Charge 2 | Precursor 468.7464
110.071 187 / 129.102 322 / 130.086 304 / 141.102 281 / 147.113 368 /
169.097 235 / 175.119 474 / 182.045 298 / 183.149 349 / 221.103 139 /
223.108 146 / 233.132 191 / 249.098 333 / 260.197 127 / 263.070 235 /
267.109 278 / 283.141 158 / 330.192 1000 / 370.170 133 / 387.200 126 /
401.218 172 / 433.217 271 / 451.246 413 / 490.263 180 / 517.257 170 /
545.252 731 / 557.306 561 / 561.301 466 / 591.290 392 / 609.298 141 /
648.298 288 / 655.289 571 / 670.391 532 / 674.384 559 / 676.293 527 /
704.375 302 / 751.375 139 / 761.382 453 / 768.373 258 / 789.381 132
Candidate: EHLGLPDR [80%]
Peaks accounted for: 110.07 is immonium H, 175.12 is y1, 249.10 is b2-H2O, 267.11 is b2, 370.17 is y3-NH3, 387.20 is y3, 557.31 is y5, 670.39 is y6

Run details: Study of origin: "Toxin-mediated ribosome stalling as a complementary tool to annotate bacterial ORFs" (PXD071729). The material is from Mycobacterium tuberculosis H37Rv. Proteins were digested with trypsin. MS used: Orbitrap Eclipse.